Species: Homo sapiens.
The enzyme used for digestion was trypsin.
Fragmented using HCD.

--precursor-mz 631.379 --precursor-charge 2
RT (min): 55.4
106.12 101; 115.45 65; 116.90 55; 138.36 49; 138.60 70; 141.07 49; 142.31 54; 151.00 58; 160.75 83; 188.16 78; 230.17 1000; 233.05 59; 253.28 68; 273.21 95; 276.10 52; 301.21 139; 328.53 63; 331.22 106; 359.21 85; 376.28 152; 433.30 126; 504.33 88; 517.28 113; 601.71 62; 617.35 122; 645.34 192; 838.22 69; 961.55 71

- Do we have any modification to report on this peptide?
  Yes, a TMT 6/10/11-plex tag on the N-terminus and a TMT 6/10/11-plex tag on K8.

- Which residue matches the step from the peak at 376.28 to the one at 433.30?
  The gap amounts to 57.02; the matching residue is glycine (G) at residue mass 57.02.

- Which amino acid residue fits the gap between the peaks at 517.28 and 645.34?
  A residue mass of 128.06, that of glutamine (Q), matches the observed gap of 128.06.

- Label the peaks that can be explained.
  [(376.28, "y1"), (433.30, "y2"), (504.33, "y3"), (961.55, "y7"), (301.21, "b1"), (517.28, "b3"), (645.34, "b4"), (273.21, "a1"), (617.35, "a4"), (230.17, "cleaved tag")]

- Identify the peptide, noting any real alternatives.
  [+229.1629]-ASEQLAGK[+229.1629] - near certain

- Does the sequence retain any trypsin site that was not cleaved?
  No missed cleavages.

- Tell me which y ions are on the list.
  y1, y2, y3 and y7.

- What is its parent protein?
  Arginase-1 (ARG1, P05089), residues 76 to 83.

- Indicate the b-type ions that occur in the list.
  b1, b3 and b4.